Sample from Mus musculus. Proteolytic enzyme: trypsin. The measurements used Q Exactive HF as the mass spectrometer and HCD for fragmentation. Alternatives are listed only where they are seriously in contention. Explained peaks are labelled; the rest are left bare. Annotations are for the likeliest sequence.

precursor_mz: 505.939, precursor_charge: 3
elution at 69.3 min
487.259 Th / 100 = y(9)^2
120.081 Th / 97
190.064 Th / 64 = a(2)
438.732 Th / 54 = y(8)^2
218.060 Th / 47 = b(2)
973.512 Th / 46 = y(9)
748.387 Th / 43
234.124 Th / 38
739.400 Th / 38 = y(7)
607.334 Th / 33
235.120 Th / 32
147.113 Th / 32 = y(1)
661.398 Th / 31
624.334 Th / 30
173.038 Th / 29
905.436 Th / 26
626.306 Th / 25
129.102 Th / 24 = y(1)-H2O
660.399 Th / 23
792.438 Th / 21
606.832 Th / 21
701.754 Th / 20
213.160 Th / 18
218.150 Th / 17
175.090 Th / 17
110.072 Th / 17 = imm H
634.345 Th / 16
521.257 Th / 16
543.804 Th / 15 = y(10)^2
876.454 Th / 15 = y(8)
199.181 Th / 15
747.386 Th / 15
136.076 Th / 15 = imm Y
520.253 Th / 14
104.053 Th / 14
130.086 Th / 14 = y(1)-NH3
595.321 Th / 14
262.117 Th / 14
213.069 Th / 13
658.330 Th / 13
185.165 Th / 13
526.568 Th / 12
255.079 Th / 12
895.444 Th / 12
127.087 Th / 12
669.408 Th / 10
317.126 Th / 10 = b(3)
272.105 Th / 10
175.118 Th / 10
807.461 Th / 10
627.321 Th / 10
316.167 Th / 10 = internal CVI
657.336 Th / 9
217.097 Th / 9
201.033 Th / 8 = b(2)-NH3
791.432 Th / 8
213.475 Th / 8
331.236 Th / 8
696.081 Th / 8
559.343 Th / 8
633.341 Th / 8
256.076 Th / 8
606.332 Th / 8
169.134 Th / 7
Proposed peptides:
#1 NCVILPHIGSATYK: 0.99
Modified residues: none
Chemical formula: C68H110N18O19S
Monoisotopic mass: 1514.7915 Da
Backbone bonds with an ion: 7 of 13
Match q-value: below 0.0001
Protein's organism: Mus musculus
Neutral mass: 1514.795 Da
Residues the ladder does not order: N1-C2, I8-Y13